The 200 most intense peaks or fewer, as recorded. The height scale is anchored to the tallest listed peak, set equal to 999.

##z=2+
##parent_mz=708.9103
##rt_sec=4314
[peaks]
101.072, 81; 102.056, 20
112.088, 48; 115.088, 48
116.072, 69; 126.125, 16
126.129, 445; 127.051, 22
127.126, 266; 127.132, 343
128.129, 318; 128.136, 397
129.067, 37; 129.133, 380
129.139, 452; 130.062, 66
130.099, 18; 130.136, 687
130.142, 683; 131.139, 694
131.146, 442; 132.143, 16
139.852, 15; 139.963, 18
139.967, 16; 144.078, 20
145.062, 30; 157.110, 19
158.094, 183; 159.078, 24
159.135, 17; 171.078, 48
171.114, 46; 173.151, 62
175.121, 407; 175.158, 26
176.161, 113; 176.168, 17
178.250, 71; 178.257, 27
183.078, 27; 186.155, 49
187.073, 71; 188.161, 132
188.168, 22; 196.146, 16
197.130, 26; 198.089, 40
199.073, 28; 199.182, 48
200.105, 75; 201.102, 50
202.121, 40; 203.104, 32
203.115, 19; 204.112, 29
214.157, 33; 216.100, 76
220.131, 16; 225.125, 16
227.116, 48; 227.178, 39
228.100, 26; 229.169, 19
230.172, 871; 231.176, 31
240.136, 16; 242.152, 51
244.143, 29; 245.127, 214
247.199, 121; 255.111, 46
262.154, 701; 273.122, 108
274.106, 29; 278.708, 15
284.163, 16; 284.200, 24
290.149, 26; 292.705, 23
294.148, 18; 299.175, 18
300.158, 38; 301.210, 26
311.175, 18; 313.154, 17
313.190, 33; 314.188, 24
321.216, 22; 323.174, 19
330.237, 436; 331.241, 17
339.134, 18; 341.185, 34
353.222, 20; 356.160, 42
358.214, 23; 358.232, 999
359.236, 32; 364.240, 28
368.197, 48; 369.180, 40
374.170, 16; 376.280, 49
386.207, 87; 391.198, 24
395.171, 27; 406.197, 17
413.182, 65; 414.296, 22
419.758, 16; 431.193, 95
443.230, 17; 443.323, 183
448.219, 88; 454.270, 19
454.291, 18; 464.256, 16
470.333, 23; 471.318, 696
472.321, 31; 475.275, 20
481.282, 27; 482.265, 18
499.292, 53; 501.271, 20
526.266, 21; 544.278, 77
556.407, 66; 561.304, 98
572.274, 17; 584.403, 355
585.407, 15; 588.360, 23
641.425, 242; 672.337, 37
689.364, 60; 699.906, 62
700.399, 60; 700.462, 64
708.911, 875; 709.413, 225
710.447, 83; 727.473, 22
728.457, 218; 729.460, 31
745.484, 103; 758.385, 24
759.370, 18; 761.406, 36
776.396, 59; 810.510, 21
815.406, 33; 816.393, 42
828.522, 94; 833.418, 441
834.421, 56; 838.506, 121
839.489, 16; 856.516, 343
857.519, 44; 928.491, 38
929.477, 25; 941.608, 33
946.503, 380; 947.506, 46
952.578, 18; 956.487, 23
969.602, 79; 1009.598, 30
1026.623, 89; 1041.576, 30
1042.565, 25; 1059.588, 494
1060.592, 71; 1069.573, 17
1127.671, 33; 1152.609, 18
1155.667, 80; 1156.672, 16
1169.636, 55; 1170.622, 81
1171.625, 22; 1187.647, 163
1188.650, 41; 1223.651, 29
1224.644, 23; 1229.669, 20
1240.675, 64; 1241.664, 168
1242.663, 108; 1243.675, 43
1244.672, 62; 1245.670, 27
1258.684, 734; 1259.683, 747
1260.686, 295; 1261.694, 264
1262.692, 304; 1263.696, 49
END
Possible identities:
* [+229.1629]-QLIGSQLGESR	high
Modifications: a TMT 6/10/11-plex tag on the N-terminus
Chemical formula: C57[13C]4H106N17[15N]O20
Error: +8.8 ppm
Intensity explained: 73%
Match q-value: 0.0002
From protein: Transcriptional regulator CtsR (Dhaf_0386, B8G1T0)
Position in protein: 87-97
Species: Desulfitobacterium hafniense
Observed mass: 1415.806 Da
Peak identities: 101.072: imm. Q | 102.056: imm. E | 112.088: imm. R-NH3 | 126.125: tag reporter | 126.129: tag reporter | 127.051: int GS-H2O | 127.126: tag reporter | 127.132: tag reporter | 128.129: tag reporter | 128.136: tag reporter | 129.133: tag reporter | 129.139: tag reporter | 130.136: tag reporter | 130.142: tag reporter | 131.139: tag reporter | 131.146: tag reporter | 132.143: tag reporter iso1 | 145.062: int GS | 157.110: y1-H2O | 158.094: y1-NH3 | 159.078: int GE-CO | 171.114: int IG | 175.121: y1 | 187.073: int GE | 198.089: int SQ-H2O | 199.182: int LI-CO | 214.157: int QL-CO | 216.100: int SQ | 227.178: int LI | 230.172: tag ion | 231.176: tag ion iso1 | 242.152: int QL | 244.143: y2-H2O | 245.127: y2-NH3 | 255.111: int GSQ-H2O | 262.154: y2 | 273.122: int GSQ | 274.106: int GES | 284.200: int LIG | 299.175: int QLG | 300.158: int LGE | 330.237: a1 | 331.241: a1 iso1 | 358.232: b1 | 359.236: b1 iso1 | 374.170: y3-NH3 | 386.207: int IGSQ | 391.198: y3 | 431.193: y4-NH3 | 443.323: a2 | 448.219: y4 | 454.291: b2-NH3 | 471.318: b2 | 472.321: b2 iso1 | 544.278: y5-NH3 | 556.407: a3 | 561.304: y5 | 584.403: b3 | 585.407: b3 iso1 | 641.425: b4 | 672.337: y6-NH3 | 689.364: y6 | 699.906: parent-H2O++ | 700.399: parent-NH3++ | 700.462: a5 | 708.911: parent++ | 709.413: parent++ iso1 | 728.457: b5 | 729.460: b5 iso1 | 758.385: y7-H2O | 759.370: y7-NH3 | 776.396: y7 | 815.406: y8-H2O | 816.393: y8-NH3 | 828.522: a6 | 833.418: y8 | 834.421: y8 iso1 | 838.506: b6-H2O | 839.489: b6-NH3 | 856.516: b6 | 857.519: b6 iso1 | 928.491: y9-H2O | 929.477: y9-NH3 | 941.608: a7 | 946.503: y9 | 947.506: y9 iso1 | 952.578: b7-NH3 | 969.602: b7 | 1009.598: b8-NH3 | 1026.623: b8 | 1041.576: y10-H2O | 1042.565: y10-NH3 | 1059.588: y10 | 1060.592: y10 iso1 | 1127.671: a9 | 1155.667: b9 | 1156.672: b9 iso1

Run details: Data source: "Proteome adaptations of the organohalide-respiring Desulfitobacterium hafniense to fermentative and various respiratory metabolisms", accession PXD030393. Sample source (organism): Desulfitobacterium hafniense DCB-2. Proteolysis: trypsin. Setup: Orbitrap Fusion Lumos, HCD.